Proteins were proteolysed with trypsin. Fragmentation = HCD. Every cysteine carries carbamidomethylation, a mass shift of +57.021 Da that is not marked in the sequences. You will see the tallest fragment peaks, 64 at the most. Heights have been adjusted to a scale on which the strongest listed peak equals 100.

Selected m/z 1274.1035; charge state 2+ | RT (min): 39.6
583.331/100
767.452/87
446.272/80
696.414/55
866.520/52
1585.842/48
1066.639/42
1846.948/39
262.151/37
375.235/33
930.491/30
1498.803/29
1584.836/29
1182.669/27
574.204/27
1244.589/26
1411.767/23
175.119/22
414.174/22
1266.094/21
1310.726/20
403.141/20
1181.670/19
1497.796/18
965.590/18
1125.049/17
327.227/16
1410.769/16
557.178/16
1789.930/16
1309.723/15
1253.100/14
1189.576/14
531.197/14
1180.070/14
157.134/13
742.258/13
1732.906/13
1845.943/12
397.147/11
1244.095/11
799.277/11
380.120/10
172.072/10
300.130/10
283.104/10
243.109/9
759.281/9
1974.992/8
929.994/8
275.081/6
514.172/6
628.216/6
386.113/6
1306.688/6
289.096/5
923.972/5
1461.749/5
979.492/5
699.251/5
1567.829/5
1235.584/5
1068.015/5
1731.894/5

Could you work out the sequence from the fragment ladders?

Charge 2+ and m/z 1274.1035 put the neutral mass of the precursor at 2546.192 Da.

Here is the y series, read from the C-terminus and starting from water plus a proton (19.018):
y1 175.119: +156.101 = R
y2 262.151: +87.032 = S
y3 375.235: +113.084 = L/I
y4 446.272: +71.037 = A
y5 583.331: +137.059 = H
y6 696.414: +113.083 = L/I
y7 767.452: +71.038 = A
y8 866.520: +99.068 = V
y9 965.590: +99.070 = V
y10 1066.639: +101.049 = T
y11 1181.670: +115.031 = D
y12 1309.723: +128.053 = Q
y13 1410.769: +101.046 = T
y14 1497.796: +87.027 = S
y15 1584.836: +87.040 = S
y16 1731.894: +147.058 = F
y? 1845.943: +114.049 = possibly N, or G + G
Intact peptide (MH+) less the final y ion: 701.26 = a gap (residues unknown)

The b series is read from the N-terminus and starts from a proton (1.007):
b? 172.072: +171.065 = a gap that may be G + N (this step gives no order)
b? 300.130: +128.058 = Q
b? 414.174: +114.044 = N
b? 574.204: +160.030 = C(+57.02)
b? 759.281: +185.077 = a gap that may be A + N, or G + Q (this step gives no order)

b 574.204 plus y 1845.943 differs from the neutral mass plus two protons by 128.06 = Q
b 759.281 plus y 1845.943 differs from the neutral mass plus two protons by 57.02 = G
b 759.281 plus y 1731.894 differs from the neutral mass plus two protons by 57.03 = G

So far the sequence reads (171.065 Da)QNCQGGFSSTQDTVVALHALSR, with masses in place of the unread parts. Any L could be I.

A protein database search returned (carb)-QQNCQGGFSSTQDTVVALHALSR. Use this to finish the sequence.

The gap of 171.065 is (carb)-Q, calculated 171.064.
Calculated mass 2546.193 Da; observed 2546.192 Da.

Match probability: 0.85
Ions assigned: 583.331 y5, 767.452 y7, 446.272 y4, 696.414 y6, 866.520 y8, 1585.842 y15 M+1, 1066.639 y10, 262.151 y2, 375.235 y3, 1498.803 y14 M+1, 1584.836 y15, 1182.669 y11 M+1, 574.204 b4, 1411.767 y13 M+1, 175.119 y1, 414.174 b3, 1310.726 y12 M+1, 403.141 int(QNC), 1181.670 y11, 1497.796 y14, 965.590 y9, 1410.769 y13, 557.178 b4-NH3, 1309.723 y12, 531.197 int(QNCQ), 742.258 b6-NH3, 1845.943 y18, 397.147 b3-NH3, 799.277 b7-NH3, 172.072 b1, 300.130 b2, 283.104 b2-NH3, 243.109 int(QN), 759.281 b6, 275.081 int(NC), 289.096 int(CQ), 1731.894 y16